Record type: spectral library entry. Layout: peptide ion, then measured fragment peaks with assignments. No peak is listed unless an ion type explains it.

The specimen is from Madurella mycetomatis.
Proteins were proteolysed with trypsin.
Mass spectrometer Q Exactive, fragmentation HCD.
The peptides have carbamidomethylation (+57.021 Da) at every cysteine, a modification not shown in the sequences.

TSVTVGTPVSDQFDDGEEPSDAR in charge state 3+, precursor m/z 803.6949
157.0969:4 "internal VG"
159.1127:6 "internal SV-CO"
169.1333:33 "internal PV-CO"
171.0770:7 "b2-H2O+"
173.1286:15 "internal VT-CO"
175.0710:5 "internal SD-CO"
175.1187:21 "y1+"
183.1129:8 "internal VT-H2O"
185.0916:8 "internal PS"
187.0729:7 "internal GE"
187.1074:8 "internal SV"
189.0867:13 "b2+"
197.1282:17 "internal PV"
201.1235:20 "internal VT"
203.0666:7 "internal SD"
244.0929:8 "internal DQ"
246.1561:100 "y2+"
270.1455:25 "b3-H2O+"
284.1593:7 "internal PVS"
331.1244:13 "internal SDQ"
371.1921:20 "b4-H2O+"
389.2003:14 "b4+"
399.1874:17 "internal PVSD"
470.2614:12 "b5-H2O+"
527.2487:13 "internal PVSDQ"
528.2465:15 "y5-NH3+"
545.2680:89 "y5+"
628.3235:13 "b7-H2O+"
674.3154:37 "y6+"
860.3747:58 "y8+"
975.4022:30 "y9+"
1090.4225:35 "y10+"
1237.5016:26 "y11+"
1567.6252:13 "y14+"
1568.6310:20 "y14+ iso1"
Match confidence: 99%

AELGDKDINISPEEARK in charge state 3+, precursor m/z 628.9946
143.1178:14 "internal LG-CO"
147.1125:8 "y1+"
171.1131:11 "internal LG"
173.0921:33 "a2+"
173.1288:8 "internal IS-CO"
183.1113:4 "internal IS-H2O"
199.1081:13 "internal PE-CO"
200.1400:11 "internal IN-CO"
201.0871:32 "b2+"
201.1243:8 "internal IS"
227.1013:10 "internal PE"
228.1352:6 "internal IN"
343.1618:8 "internal DIN"
365.1995:26 "y6++"
374.2513:16 "y3+"
503.2930:26 "y4+"
583.2847:8 "internal PEEAR"
632.3395:16 "y5+"
729.3898:100 "y6+"
816.4258:40 "y7+"
842.4200:9 "b8+"
911.4863:8 "y8-H2O+"
956.4765:34 "b9+"
1043.5337:11 "y9+"
Match confidence: 99%

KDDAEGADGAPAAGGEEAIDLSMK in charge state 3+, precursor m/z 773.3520
141.1021:32 "internal AP-CO"
147.1126:19 "y1+"
169.0972:47 "internal AP"
187.0714:17 "internal DA"
201.0873:13 "internal AE"
201.1237:9 "internal LS"
226.1181:7 "b2-H2O+"
229.1184:8 "internal ID"
240.1342:22 "internal APA"
244.0924:17 "internal GAD"
244.1295:13 "b2+"
278.1538:17 "y2+"
297.1556:6 "y5++"
300.1554:9 "internal AID"
316.1155:12 "internal DAE"
316.1503:10 "internal DLS"
359.1547:8 "b3+"
365.1856:29 "y3+"
430.1871:7 "b4+"
478.2713:35 "y4+"
559.2294:10 "b5+"
593.2963:48 "y5+"
616.2574:9 "b6+"
687.2954:24 "b7+"
706.3791:31 "y6+"
777.4085:30 "y7+"
784.3100:10 "b8-H2O+"
802.3197:15 "b8+"
841.3250:9 "b9-H2O+"
842.3317:10 "b9-NH3+"
859.3372:42 "b9+"
902.3894:13 "a10+"
906.4564:18 "y8+"
912.3654:25 "b10-H2O+"
930.3813:100 "b10+"
1092.5206:15 "y10+"
1149.5389:38 "y11+"
1220.5723:16 "y12+"
1291.6128:8 "y13+"
Match confidence: 99%